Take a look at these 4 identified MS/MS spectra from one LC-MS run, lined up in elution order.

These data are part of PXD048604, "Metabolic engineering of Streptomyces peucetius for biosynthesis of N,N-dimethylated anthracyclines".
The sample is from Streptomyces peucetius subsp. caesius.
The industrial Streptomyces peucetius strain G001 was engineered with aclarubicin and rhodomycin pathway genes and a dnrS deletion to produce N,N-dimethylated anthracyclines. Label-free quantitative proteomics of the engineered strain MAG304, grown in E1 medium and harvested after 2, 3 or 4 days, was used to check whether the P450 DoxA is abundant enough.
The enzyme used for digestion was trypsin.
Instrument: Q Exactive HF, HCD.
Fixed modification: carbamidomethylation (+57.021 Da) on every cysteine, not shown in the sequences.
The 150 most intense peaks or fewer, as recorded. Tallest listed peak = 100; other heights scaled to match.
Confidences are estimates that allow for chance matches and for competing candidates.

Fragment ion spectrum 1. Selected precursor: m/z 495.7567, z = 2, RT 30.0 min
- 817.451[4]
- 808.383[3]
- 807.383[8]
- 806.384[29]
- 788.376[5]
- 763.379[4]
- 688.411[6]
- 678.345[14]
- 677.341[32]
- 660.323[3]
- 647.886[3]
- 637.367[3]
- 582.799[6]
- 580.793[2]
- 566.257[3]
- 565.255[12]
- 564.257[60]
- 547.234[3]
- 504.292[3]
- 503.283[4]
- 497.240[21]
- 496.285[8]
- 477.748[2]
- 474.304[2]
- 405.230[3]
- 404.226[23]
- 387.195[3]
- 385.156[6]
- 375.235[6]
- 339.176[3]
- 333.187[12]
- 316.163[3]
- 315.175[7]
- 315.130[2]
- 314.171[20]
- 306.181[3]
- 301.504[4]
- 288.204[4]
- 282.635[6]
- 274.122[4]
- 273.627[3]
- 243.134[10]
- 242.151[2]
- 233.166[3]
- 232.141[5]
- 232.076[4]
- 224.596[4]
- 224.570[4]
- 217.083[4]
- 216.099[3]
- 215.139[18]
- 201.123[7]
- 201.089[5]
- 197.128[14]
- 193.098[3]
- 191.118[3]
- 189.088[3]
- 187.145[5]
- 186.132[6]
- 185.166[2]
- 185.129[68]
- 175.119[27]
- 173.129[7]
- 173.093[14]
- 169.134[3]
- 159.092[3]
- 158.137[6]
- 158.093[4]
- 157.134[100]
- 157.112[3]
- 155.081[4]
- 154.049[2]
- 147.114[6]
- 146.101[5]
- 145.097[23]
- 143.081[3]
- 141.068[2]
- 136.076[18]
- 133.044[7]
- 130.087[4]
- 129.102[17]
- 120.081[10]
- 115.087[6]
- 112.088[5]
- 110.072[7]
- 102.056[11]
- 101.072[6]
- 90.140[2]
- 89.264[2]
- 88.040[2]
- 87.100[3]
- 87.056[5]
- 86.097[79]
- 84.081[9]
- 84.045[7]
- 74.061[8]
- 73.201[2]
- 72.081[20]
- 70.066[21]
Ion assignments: 157.13 [a2+]; 86.10 [immonium L/I]; 185.13 [b2+]; 564.26 [y5+]; 677.34 [y6+]; 806.38 [y7+]; 175.12 [y1+]; 145.10 [int(AT-CO)]; 404.23 [y4+]; 314.17 [b3+]; 215.14 [int(LE-CO)]; 678.35 [y6+ 13C]; 173.09 [int(AT)]; 333.19 [y3+]; 565.26 [y5+ 13C]; 102.06 [immonium E]; 243.13 [int(LE)]; 807.38 [y7+ 13C]; 74.06 [immonium T]; 133.04 [immonium C(cam)]; 84.05 [immonium E-H2O]; 315.18 [y3-H2O+]; 282.64 [y5++]; 158.14 [a2+ 13C]; 186.13 [b2+ 13C]; 232.14 [y2+]; 146.10 [int(AT-CO) 13C]; 112.09 [immonium R-NH3]; 788.38 [y7-H2O+]; 158.09 [y1-NH3+]; 155.08 [int(AT-H2O)]; 232.08 [int(CA)]; 274.12 [y5-NH3++]; 387.20 [y4-NH3+]; 547.23 [y5-NH3+]; 316.16 [y3-NH3+]; 339.18 [y6++]; 405.23 [y4+ 13C]; 87.10 [immonium L/I 13C]; 566.26 [y5+ 13C2]; 273.63 [y5-H2O++]; 808.38 [y7+ 13C2]
Call: ALEICATGR (near certain)
Intensity explained: 68%; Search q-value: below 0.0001; Protein match: Enoyl-CoA hydratase/isomerase family protein (OGH68_08010, A0ABY6I363); Location: 176-184; Organism: Streptomyces peucetius

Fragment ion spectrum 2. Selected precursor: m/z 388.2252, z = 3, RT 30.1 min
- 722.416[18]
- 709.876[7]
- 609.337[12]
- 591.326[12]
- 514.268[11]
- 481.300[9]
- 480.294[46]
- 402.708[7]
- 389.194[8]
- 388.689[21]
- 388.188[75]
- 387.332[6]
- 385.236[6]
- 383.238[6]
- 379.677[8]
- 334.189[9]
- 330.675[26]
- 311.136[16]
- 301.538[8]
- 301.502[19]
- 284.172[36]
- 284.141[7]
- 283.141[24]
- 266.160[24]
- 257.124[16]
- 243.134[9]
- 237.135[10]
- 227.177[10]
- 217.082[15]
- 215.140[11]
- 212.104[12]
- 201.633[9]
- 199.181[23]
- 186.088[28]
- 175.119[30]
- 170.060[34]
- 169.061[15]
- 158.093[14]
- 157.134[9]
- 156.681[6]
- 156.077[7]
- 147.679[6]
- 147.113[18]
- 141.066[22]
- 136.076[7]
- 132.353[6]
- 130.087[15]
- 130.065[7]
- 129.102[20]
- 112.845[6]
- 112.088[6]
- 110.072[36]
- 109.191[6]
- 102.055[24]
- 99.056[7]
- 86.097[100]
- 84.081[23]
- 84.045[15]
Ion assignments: 86.10 [immonium L/I]; 480.29 [y4+]; 284.17 [y2+]; 110.07 [immonium H]; 186.09 [b2+]; 266.16 [y2-H2O+]; 102.06 [immonium E]; 84.08 [immonium K-NH3]; 199.18 [int(LL-CO)]; 129.10 [y1-H2O+]; 722.42 [y6+]; 147.11 [y1+]; 257.12 [b3+]; 311.14 [b4-NH3+]; 84.05 [immonium E-H2O]; 130.09 [y1-NH3+]; 169.06 [b2-NH3+]; 158.09 [a2+]; 609.34 [y5+]; 591.33 [y5-H2O+]; 215.14 [int(LE-CO)]; 227.18 [int(LL)]; 237.14 [int(VH)]; 334.19 [int(PVH)]; 243.13 [int(LE)]; 481.30 [y4+ 13C]; 383.24 [y3+]
Call: ANAALLEPVHK (near certain)
Intensity explained: 57%; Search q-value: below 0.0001; Protein match: Aldo/keto reductase (OGH68_10775, A0ABY6I4U2); Location: 245-255; Organism: Streptomyces peucetius

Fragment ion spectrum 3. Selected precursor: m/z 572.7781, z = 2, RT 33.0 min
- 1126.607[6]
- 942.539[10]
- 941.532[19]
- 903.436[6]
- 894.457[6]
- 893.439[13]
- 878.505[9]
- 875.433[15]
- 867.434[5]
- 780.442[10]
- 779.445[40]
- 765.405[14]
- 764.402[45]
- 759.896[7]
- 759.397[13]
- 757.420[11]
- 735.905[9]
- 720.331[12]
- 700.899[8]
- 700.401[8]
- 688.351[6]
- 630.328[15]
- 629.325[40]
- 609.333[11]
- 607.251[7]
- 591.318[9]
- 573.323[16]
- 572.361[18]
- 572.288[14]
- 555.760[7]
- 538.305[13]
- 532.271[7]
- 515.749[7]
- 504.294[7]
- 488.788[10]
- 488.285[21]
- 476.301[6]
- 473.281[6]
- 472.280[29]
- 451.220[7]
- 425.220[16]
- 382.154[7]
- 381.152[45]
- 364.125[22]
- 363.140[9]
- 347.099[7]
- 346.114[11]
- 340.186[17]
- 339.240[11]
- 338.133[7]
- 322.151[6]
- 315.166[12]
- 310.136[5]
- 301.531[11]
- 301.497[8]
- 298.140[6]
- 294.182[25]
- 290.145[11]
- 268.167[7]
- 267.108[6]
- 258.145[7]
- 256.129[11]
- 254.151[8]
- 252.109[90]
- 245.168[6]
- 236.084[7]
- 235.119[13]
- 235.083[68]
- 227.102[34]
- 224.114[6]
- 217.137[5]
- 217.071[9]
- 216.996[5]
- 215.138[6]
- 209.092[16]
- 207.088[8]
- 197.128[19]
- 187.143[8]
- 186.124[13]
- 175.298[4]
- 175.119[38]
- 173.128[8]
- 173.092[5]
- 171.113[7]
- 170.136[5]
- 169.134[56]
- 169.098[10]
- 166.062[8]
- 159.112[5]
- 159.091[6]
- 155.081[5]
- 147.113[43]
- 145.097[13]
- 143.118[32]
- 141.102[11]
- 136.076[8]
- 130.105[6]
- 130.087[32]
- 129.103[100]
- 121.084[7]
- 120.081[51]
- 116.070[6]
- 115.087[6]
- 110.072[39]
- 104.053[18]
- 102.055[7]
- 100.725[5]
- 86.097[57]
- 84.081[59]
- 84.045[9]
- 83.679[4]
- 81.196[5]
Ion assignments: 129.10 [y1-H2O+]; 252.11 [b2+]; 235.08 [b2-NH3+]; 84.08 [immonium K-NH3]; 86.10 [immonium L/I]; 120.08 [immonium F]; 764.40 [y6+]; 381.15 [b3+]; 147.11 [y1+]; 110.07 [immonium H]; 130.09 [y1-NH3+]; 294.18 [y2+]; 364.13 [b3-NH3+]; 104.05 [immonium M]; 340.19 [int(PEI)]; 425.22 [y3+]; 875.43 [y7-H2O+]; 765.41 [y6+ 13C]; 893.44 [y7+]; 538.31 [y4+]; 720.33 [b6+]; 84.05 [immonium E-H2O]; 363.14 [b3-H2O+]; 607.25 [b5+]; 102.06 [immonium E]; 236.08 [b2-NH3+ 13C]; 121.08 [immonium F 13C]; 382.15 [b3+ 13C]; 130.11 [y1-H2O+ 13C]; 224.11 [a2+]
Call: NHEPEIMFK (near certain)
Intensity explained: 48%; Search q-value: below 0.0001; Protein match: Aspartate--tRNA ligase (aspS, A0ABY6I8N6); Location: 488-496; Organism: Streptomyces peucetius

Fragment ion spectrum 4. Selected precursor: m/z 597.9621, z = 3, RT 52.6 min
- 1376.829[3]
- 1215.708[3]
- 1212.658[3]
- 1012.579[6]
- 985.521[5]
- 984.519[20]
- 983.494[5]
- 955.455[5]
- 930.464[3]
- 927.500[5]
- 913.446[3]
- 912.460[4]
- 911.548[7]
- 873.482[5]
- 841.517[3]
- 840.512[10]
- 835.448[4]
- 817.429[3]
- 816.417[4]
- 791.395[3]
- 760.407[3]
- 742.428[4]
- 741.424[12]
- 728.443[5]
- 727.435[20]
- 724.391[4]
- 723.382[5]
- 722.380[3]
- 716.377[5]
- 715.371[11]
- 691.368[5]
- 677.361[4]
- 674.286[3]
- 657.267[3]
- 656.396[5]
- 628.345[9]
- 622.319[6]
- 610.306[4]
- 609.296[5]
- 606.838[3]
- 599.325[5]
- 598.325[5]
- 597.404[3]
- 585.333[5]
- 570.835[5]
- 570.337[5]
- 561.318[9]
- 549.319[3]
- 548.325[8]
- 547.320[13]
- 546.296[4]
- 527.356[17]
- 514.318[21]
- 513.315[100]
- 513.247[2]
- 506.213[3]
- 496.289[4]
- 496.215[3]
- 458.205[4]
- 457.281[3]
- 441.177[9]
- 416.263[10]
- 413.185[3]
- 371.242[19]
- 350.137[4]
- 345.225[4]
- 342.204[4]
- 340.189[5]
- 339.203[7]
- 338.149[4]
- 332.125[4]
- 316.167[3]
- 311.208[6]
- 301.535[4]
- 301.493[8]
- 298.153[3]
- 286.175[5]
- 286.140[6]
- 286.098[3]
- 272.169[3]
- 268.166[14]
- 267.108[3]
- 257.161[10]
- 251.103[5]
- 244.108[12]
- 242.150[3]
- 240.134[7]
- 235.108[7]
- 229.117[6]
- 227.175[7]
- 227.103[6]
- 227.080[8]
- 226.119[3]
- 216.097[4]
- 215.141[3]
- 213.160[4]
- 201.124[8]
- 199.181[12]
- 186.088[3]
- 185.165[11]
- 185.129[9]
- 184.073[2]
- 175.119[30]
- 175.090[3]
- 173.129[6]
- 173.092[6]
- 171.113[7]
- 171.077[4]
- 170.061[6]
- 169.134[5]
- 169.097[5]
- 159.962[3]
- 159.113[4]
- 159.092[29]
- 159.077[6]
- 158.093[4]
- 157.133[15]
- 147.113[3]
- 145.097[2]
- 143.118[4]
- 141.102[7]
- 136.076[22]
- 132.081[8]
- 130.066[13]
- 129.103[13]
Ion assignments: 513.32 [y5+]; 175.12 [y1+]; 159.09 [immonium W]; 514.32 [y5+ 13C]; 244.11 [b2+]; 715.37 [y7+]; 257.16 [y5++]; 416.26 [y4+]; 628.35 [y6+]; 339.20 [int(PAAV)]; 240.13 [int(PAA)]; 983.49 [y10-H2O+]; 716.38 [y7+ 13C]; 158.09 [y1-NH3+]; 816.42 [y8+]; 912.46 [y9-H2O+]; 496.29 [y5-NH3+]; 332.13 [int(DFS-H2O)]; 345.23 [y3+]; 458.21 [b4+]; 350.14 [int(DFS)]; 913.45 [y9-NH3+]; 242.15 [int(AAV)]; 930.46 [y9+]
Call: WGVDFSVANTSDPAAVR (near certain)
Intensity explained: 33%; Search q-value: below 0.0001; Protein match: Cystathionine gamma-synthase (OGH68_23175, A0ABY6ID04); Location: 121-137; Organism: Streptomyces peucetius
Probably mixed in: ALTALAEPLGLK, 2+, precursor 598.87. Ions: 147.11 [y1+]; 185.13 [b2+]; 286.18 [b3+]; 527.36 [y5+]; 656.40 [y6+]; 727.44 [y7+]